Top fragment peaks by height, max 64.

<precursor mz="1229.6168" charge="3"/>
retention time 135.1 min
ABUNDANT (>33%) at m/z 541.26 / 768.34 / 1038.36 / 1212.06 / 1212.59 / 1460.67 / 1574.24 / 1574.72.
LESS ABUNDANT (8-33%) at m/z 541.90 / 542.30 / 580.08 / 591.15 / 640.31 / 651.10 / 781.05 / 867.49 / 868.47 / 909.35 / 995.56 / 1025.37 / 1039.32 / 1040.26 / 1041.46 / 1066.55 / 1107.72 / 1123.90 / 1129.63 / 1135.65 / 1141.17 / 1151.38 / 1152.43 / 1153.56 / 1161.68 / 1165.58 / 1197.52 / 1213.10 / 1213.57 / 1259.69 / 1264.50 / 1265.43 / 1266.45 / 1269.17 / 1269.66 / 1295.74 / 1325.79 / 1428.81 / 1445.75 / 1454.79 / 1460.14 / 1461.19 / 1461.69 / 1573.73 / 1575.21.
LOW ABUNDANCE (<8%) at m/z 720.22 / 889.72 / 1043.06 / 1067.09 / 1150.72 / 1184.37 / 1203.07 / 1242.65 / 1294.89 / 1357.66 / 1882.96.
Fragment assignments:
541.26 y5
640.31 y6 +V
768.34 y7 +Q
867.49 y8 +V
995.56 y9 +Q
1066.55 y10 +A
1165.58 y11 +V
1043.06 y16++
1212.59 y19++ +PLE
1269.17 y20++ +L
1454.79 y23++ +EEL
1123.90 y27+++
580.08 b4
651.10 b5 +A
909.35 b7 +EE
1038.36 b8 +E
1151.38 b9 +L
1264.50 b10 +L
1197.52 b17++
1460.67 b22++
1574.24 b24++ +QV
1203.07 y19-H2O++
1259.69 y20-H2O++
1445.75 y23-NH3++ or y23-H2O++
868.47 y8 isotope
1039.32 b8 isotope
1152.43 b9 isotope
1265.43 b10 isotope
Plausible peptides:
* [Acetyl]-M[Oxidation]ENM[Oxidation]AEEELLPLEK[TMTpro]EEVEVAQVQVPTPAR (high)
Precursor mass error: -2.9 ppm
Intensity explained: 56%
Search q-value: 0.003
Taxon: Homo sapiens
Order not shown by the fragments: M1-E2, N3-M4, P11-E13, K14-V17, P25-R29

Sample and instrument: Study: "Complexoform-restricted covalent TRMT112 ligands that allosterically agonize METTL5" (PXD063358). Sample from Homo sapiens. Conditions of this sample: strain: Ramos; material: cells; extract: streptavidin enrichment of probe-labelled proteins (protein-directed ABPP); method: TMT multiplex, MS3, Orbitrap; multiplexed conditions: DMSO or competitors FWG-1A, FWG-1B, FWG-2A, FWG-2B (50 µM, 3 h) followed by alkyne probes FWG-3A, FWG-3B, FWG-4A, FWG-4B (10 µM, 1 h); fraction: 04. The sample was digested using trypsin. Fragmentation: CID. Low-resolution MS/MS; allow 0.5 m/z on fragment masses.